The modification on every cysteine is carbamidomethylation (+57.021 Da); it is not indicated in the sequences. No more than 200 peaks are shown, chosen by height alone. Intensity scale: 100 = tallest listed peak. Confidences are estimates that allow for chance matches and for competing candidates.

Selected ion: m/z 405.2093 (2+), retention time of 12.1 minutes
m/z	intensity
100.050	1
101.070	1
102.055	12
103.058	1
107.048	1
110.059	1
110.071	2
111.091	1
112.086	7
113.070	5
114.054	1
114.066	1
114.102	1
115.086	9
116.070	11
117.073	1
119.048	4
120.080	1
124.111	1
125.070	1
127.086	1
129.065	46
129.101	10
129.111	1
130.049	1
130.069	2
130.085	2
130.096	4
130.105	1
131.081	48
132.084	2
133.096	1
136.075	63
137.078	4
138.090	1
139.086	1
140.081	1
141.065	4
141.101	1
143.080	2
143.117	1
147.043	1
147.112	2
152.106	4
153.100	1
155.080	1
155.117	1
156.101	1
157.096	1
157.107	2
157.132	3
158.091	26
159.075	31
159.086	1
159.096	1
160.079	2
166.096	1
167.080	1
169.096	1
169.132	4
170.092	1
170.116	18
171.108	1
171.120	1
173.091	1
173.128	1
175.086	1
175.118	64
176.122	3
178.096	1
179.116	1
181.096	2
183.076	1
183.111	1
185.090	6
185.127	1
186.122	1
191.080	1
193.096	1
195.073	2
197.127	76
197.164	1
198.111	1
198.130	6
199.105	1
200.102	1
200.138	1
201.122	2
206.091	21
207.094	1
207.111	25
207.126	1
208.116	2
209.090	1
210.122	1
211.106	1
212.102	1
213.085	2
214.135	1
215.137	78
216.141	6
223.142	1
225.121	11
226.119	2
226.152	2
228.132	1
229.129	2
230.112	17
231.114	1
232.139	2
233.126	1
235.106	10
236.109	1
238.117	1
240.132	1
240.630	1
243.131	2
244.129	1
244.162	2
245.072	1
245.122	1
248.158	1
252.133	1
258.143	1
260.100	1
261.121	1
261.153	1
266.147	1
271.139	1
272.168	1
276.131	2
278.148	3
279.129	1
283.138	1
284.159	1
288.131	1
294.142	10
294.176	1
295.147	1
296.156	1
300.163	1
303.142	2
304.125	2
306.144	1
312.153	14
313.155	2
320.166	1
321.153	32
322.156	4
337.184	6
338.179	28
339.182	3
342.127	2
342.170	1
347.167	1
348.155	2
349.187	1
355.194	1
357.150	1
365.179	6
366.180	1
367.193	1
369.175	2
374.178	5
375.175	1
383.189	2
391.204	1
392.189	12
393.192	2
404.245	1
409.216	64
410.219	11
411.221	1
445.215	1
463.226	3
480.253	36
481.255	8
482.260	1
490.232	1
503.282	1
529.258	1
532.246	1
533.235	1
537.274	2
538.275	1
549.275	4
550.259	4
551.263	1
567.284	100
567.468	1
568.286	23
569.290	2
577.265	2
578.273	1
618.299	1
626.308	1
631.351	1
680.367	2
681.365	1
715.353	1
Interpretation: EISAAYR 0.99
Modifications: none | Calculated mass: 808.4079 Da | Error: -4.8 ppm | Share of listed intensity explained: 69% | Protein's organism: Streptomyces coelicolor | Measured neutral mass: 808.404 Da | Residues the ladder does not order: none
Peak labels: 567.284 y(5), 215.137 a(2), 175.118 y(1), 409.216 y(3), 136.075 immonium Y, 131.081 int. SA-CO, 480.253 y(4), 321.153 y(2)-NH3, 159.075 int. SA, 338.179 y(2), 158.091 y(1)-NH3, 207.111 int. AY-CO, 568.286 y(5) 13C, 230.112 int. SAA, 312.153 b(3)-H2O, 102.055 a(1), 392.189 y(3)-NH3, 225.121 b(2)-H2O, 410.219 y(3) 13C, 235.106 int. AY, 115.086 int. AA-CO, 481.255 y(4) 13C, 112.086 immonium R-NH3, 216.141 a(2) 13C, 322.156 y(2)-NH3 13C, 550.259 y(5)-NH3, 137.078 immonium Y 13C, 141.065 int. SA-H2O, 549.275 y(5)-H2O, 339.182 y(2) 13C, 176.122 y(1) 13C, 463.226 y(4)-NH3, 143.080 int. AA, 201.122 int. IS, 393.192 y(3)-NH3 13C, 208.116 int. AY-CO 13C, 680.367 y(6), 157.107 y(1)-H2O, 243.131 b(2), 313.155 b(3)-H2O 13C, 569.290 y(5) 13C2, 132.084 int. SA-CO 13C, 383.189 b(4)-H2O, 160.079 int. SA 13C, 231.114 int. SAA 13C, 212.102 int. SAA-H2O, 183.111 int. IS-H2O, 306.144 int. AAY, 236.109 int. AY 13C, 173.128 int. IS-CO, 411.221 y(3) 13C2, 159.096 y(1)-NH3 13C, 551.263 y(5)-NH3 13C, 320.166 y(2)-H2O, 482.260 y(4) 13C2, 391.204 y(3)-H2O, 240.630 y(4)^2, 129.111 immonium R, 681.365 y(6) 13C, 103.058 a(1) 13C

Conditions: The biological material was derived from Streptomyces coelicolor A3(2). Experimental condition: strain: A3(2); material: 70S ribosome fraction; genotype: wild type; treatment: untreated. The protease here was trypsin. Setup: Q Exactive, HCD.